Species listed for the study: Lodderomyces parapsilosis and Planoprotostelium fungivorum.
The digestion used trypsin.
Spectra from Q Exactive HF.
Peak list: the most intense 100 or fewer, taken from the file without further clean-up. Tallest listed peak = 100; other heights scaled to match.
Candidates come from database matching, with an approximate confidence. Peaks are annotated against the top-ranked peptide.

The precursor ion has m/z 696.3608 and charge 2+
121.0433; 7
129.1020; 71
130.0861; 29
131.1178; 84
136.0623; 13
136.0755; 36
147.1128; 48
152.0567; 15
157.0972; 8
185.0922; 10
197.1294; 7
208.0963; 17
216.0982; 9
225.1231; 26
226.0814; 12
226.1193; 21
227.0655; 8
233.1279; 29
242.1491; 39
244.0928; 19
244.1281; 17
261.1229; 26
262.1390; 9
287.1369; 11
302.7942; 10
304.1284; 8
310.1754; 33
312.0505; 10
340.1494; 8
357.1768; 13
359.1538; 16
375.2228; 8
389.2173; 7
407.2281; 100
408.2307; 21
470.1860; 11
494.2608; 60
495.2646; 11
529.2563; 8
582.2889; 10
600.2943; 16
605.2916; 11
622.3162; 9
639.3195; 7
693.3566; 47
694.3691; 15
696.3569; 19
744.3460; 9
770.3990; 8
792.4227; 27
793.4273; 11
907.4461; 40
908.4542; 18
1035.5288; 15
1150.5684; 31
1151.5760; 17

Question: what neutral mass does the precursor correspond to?
It is 1390.707 Da, since (m/z − 1.00728) × 2 gives that value.

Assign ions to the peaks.
147.11 y1, 310.18 y2, 407.23 y3, 494.26 y4, 622.32 y5, 693.36 y6, 792.42 y7, 907.45 y8, 1035.53 y9, 1150.57 y10, 242.15 b2, 357.18 b3, 600.29 b5, 770.40 b7, 129.10 y1-H2O, 130.09 y1-NH3, 389.22 y3-H2O, 605.29 y5-NH3, 225.12 b2-NH3, 340.15 b3-NH3, 582.29 b5-H2O, 696.36 precursor++, 157.10 internal SP-CO, 185.09 internal SP, 216.10 internal QS, 233.13 internal PY-CO, 244.09 internal QD, 244.13 internal DK, 261.12 internal PY, 359.15 internal DKD, 136.08 imm. Y, 408.23 y3 M+1, 495.26 y4 M+1, 793.43 y7 M+1, 908.45 y8 M+1, 1151.58 y10 M+1

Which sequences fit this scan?
* LQDKDVAQSPYK: 0.99

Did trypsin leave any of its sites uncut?
1, located after K4.